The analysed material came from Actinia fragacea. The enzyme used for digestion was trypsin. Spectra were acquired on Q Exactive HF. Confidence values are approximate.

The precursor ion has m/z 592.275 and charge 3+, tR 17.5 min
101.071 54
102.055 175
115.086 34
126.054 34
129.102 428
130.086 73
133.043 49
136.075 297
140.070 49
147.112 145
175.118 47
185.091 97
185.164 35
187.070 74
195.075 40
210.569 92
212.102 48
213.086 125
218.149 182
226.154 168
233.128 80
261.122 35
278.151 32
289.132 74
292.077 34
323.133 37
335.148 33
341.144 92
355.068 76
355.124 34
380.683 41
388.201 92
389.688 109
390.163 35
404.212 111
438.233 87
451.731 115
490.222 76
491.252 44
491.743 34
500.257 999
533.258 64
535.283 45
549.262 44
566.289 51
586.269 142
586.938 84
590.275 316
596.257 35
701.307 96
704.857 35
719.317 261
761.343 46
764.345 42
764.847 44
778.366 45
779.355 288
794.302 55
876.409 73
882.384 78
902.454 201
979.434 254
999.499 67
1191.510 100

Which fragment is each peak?
y1	147.112
y2	218.149
y4	404.212
y5	533.258
y6	590.275
y7	719.317
y8	882.384
y9	979.434
y9²⁺	490.222
y11	1191.510
y11²⁺	596.257
y1-H2O	129.102
y1-NH3	130.086
y7-H2O	701.307
y14-H2O²⁺	764.345
y14-NH3²⁺	764.847
b2-H2O	212.102
b2-NH3	213.086
b3-H2O	341.144
b5-H2O	566.289
b7-H2O	778.366
b7-NH3	779.355
b7-H2O²⁺	389.688
b8-NH3	876.409
a1	101.071
p-H2O³⁺	586.269
EG internal	187.070
PK internal	226.154
PY-CO internal	233.128
PY internal	261.122
PYE internal	390.163
PKPD internal	438.233
PKPDP internal	535.283
imm E	102.055
imm Y	136.075

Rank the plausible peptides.
QTEPKPDPYEGEGEAK [99%]

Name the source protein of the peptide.
Sialin (LOC116296841, A0A6P8HZF8, Actinia tenebrosa), residues 7 to 22.

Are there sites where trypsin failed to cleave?
There are none.

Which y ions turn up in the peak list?
y1, y2, y4, y5, y6, y7, y8, y9 and y11.

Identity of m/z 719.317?
m/z 719.317 is labelled y7, which refers to the last 7 residues (EGEGEAK), charge 1+.